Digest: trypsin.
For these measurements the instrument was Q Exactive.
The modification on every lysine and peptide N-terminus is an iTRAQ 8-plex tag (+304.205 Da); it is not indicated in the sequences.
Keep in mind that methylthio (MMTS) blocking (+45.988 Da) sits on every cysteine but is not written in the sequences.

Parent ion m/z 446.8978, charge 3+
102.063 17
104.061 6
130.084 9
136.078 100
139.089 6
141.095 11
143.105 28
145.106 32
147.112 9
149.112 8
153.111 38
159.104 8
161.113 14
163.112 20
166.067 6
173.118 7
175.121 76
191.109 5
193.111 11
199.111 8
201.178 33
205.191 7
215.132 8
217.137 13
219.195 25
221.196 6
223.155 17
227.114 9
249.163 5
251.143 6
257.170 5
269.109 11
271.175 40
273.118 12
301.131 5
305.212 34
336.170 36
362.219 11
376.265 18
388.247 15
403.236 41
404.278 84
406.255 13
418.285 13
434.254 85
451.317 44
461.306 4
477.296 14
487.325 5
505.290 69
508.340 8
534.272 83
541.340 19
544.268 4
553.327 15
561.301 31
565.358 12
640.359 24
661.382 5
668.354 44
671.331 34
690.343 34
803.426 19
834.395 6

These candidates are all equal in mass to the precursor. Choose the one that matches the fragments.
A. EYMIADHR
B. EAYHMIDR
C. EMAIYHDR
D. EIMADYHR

Candidate B: EAYHMIDR.

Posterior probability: 0.99
Ion assignments: Imm-Y (136.078) | b1 (434.254) | y4 (534.272) | y1 (175.121) | b2 (505.290) | b3 (668.354) | y3 (403.236) | y5²⁺ (336.170) | tag ion (305.212) | y5 (671.331) | a3 (640.359) | a2 (477.296) | a1 (406.255) | y2-NH3 (273.118) | y3-H2O²⁺ (193.111) | int HM (269.109) | y6 (834.395) | int YH (301.131)